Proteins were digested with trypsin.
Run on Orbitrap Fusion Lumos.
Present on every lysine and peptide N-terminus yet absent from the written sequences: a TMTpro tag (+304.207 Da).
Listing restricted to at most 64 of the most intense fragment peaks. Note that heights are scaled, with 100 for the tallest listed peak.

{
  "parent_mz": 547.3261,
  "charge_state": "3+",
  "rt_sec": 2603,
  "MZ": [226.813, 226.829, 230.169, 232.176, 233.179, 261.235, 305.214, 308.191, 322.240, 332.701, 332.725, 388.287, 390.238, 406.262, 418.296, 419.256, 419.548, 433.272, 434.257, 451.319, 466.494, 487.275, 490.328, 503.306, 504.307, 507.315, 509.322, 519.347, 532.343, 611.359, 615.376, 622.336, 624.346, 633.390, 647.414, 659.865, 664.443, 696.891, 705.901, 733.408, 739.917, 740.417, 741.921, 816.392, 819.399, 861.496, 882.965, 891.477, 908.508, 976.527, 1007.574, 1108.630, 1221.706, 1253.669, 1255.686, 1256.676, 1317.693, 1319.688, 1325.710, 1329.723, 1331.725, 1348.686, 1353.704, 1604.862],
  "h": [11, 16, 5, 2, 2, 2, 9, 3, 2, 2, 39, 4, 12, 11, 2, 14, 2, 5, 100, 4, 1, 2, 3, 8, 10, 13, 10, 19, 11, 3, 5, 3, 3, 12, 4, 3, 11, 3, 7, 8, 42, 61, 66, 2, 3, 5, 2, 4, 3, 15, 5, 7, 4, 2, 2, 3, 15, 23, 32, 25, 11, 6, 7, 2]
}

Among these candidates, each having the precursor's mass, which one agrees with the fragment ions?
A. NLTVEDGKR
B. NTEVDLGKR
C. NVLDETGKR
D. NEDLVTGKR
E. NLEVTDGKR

Candidate A: NLTVEDGKR. The counts of b and y ions that match are 13 for A, 6 for B, 6 for C, 6 for D and 10 for E.

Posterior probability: 0.99
Marked peaks: 664.443 = y3, 332.725 = y3^2, 390.238 = y4^2, 908.508 = y5, 1007.574 = y6, 1108.630 = y7, 1221.706 = y8, 611.359 = y8^2, 419.256 = b1, 532.343 = b2, 633.390 = b3, 861.496 = b5, 976.527 = b6, 647.414 = y3-NH3, 891.477 = y5-NH3, 615.376 = b3-H2O, 305.214 = cleaved tag